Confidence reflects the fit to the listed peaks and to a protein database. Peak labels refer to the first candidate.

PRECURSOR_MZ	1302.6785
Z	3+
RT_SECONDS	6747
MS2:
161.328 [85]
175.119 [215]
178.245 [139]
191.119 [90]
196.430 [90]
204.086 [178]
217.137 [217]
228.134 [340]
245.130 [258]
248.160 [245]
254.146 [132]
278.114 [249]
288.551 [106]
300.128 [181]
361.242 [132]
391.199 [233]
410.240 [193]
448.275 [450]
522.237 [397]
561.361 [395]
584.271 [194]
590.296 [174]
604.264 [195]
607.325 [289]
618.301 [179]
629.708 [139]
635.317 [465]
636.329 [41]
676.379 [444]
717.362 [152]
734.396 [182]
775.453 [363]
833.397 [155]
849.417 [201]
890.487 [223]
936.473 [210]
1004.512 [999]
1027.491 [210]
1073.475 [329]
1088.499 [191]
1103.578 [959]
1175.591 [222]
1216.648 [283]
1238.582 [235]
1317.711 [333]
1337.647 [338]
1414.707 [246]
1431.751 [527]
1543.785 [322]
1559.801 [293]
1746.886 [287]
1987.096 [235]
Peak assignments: y2+ 248.160, y3+ 361.242, y4+ 448.275, y5+ 561.361, y6+ 676.379, y7+ 775.453, y8+ 890.487, y9+ 1004.512, y10+ 1103.578, y12+ 1317.711, y13+ 1431.751, y14+ 1559.801, y18+ 1987.096, b2+ 245.130, b4+ 522.237, b5+ 635.317, b6+ 734.396, b7+ 849.417, b11+ 1238.582, b12+ 1337.647, b5-NH3+ 618.301, b6-NH3+ 717.362, a2+ 217.137, a5+ 607.325, internal NI 228.134, internal YN 278.114, internal ANN 300.128, internal LYN 391.199
Best match: MLYNIVDSTSNVANNAIVQLSVQNTLVNDVDLSLTK
Confidence: firm, 99%
Elemental formula: C168H281N45O59S
Precursor mass error: +1.1 ppm
Backbone bonds with an ion: 20 of 35
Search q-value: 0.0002
Order not fixed by the main ion series: M1-L2, Y3-N4, S8-N11, A13-V18, Q19-V22, T25-L26, T35-K36

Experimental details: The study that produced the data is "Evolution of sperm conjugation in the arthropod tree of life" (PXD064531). Sample details: organism: Cuerna striata; material: spermatostyles (pooled from several males); extract: SDS-PAGE gel slice, in-gel tryptic digest; fraction: gel slice 3. Digestion enzyme: trypsin. Acquisition was done on Orbitrap Fusion Lumos.